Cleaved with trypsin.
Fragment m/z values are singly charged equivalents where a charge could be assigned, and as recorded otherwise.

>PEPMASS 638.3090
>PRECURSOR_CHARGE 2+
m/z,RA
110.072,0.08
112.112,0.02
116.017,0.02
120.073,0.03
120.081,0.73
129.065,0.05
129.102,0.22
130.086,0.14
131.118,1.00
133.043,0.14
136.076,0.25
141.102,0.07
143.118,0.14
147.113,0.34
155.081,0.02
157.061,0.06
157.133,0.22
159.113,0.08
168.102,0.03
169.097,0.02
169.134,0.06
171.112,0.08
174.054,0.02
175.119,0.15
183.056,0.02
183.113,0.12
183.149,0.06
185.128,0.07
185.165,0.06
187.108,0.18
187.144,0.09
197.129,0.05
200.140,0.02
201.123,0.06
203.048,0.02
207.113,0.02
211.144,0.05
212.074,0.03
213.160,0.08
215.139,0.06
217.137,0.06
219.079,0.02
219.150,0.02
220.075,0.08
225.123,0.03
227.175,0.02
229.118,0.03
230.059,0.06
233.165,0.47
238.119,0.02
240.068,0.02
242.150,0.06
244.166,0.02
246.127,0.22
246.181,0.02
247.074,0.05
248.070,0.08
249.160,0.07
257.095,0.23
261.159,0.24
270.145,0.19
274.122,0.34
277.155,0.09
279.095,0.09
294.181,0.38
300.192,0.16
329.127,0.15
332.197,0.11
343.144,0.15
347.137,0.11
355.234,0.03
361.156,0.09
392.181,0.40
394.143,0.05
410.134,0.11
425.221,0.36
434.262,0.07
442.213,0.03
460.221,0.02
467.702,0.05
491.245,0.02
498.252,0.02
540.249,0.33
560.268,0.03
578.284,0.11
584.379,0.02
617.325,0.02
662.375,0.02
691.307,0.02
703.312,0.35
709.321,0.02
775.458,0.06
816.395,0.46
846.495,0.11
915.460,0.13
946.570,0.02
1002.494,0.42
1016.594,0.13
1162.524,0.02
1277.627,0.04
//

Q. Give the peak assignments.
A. 147.11 = y1, 294.18 = y2, 425.22 = y3, 540.25 = y4, 703.31 = y5, 816.40 = y6, 915.46 = y7, 1002.49 = y8, 1162.52 = y9, 274.12 = b2, 361.16 = b3, 460.22 = b4, 129.10 = y1-H2O, 130.09 = y1-NH3, 277.16 = y2-NH3, 343.14 = b3-H2O, 442.21 = b4-H2O, 246.13 = a2, 159.11 = internal-SV-CO, 169.10 = internal-SV-H2O, 185.17 = internal-VL-CO, 187.11 = internal-SV, 213.16 = internal-VL, 219.08 = internal-DM-CO, 220.08 = internal-C(cam)S-CO, 230.06 = internal-C(cam)S-H2O, 247.07 = internal-DM, 248.07 = internal-C(cam)S, 279.10 = internal-YD, 300.19 = internal-SVL, 329.13 = internal-C(cam)SV-H2O, 347.14 = internal-C(cam)SV, 392.18 = internal-LYD, 394.14 = internal-DMF, 410.13 = internal-YDM, 120.08 = immonium F, 133.04 = immonium C(cam), 136.08 = immonium Y

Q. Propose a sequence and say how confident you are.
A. LC(cam)SVLYDMFK
Estimated probability: 0.99
Runners-up: none

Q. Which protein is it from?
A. dTTP/UTP pyrophosphatase (LOC118273504, A0A9R0EMV0, Spodoptera frugiperda), residues 194 to 203 (other genes whose proteins hold it: 1).